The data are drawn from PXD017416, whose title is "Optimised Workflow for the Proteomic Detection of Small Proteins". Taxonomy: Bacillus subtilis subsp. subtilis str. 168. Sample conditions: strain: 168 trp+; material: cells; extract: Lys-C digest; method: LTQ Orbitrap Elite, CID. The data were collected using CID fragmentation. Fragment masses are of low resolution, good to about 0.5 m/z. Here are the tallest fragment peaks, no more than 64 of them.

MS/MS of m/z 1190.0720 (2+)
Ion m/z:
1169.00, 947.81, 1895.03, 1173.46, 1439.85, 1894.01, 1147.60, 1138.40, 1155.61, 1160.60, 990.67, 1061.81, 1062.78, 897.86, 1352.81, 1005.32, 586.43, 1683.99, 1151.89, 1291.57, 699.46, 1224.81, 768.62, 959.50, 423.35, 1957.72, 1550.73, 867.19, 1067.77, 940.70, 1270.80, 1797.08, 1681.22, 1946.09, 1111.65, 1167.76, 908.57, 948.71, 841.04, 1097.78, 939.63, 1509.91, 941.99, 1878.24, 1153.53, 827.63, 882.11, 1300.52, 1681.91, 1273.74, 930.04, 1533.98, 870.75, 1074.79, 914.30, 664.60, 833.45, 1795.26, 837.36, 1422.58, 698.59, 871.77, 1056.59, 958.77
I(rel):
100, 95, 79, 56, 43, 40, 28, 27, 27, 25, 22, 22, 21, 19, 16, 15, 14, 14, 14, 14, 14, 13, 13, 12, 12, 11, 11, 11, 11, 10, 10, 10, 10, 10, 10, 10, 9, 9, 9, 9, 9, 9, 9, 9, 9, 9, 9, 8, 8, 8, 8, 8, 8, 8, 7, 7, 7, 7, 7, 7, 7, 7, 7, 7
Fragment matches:
y3 423.35
y4 586.43
y5 699.46
y6 827.63
y7 990.67
y9 1224.81
y10 1352.81
y11 1439.85
y14 1797.08
y15 1894.01
y15 2+ 947.81
y16 2+ 1005.32
b8 940.70
b10 1155.61
y8 or y17 2+ 1061.81
Interpretation: WALDPNNESQYAYQLYYIK
Match probability: 0.99
Not ruled out: none close
Mods: none
Chemical formula: C112H155N25O33
Monoisotopic mass: 2378.1219 Da
Precursor mass error: +3.2 ppm
Matched intensity: 33%
Bonds covered: 11 of 18
Species: Bacillus subtilis
Order taken from the database: W1-L3, N6-E8, Y11-A12, Y17-K19